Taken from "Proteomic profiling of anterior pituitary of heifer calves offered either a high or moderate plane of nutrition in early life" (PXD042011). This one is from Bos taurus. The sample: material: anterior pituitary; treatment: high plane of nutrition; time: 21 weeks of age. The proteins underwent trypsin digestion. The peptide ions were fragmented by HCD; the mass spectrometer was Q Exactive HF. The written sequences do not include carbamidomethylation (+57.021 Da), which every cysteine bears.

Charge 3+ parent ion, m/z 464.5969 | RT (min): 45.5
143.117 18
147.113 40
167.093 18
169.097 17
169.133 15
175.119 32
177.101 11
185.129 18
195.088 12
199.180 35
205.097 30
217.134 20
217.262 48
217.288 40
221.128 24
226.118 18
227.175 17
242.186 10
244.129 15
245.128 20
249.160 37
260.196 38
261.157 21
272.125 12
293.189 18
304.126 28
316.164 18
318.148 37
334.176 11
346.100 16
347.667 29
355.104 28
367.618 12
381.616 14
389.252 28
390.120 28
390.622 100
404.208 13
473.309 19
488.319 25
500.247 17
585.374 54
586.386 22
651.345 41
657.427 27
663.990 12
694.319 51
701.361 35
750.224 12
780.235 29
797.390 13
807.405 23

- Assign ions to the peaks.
  - y1+ +R, 175.119
- y3+ +TI, 389.252
- y4+ +V, 488.319
- y5+ +P, 585.374
- y5++, 293.189
- b2+ +GH, 195.088
- b6+, 694.319
- b6++, 347.667
- b7+ +L, 807.405
- b7++, 404.208
- a2+, 167.093
- int(DRLD), 500.247

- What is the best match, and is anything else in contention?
  GHDRLDLPVTIR 0.99

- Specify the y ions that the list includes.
  y1, y3, y4 and y5.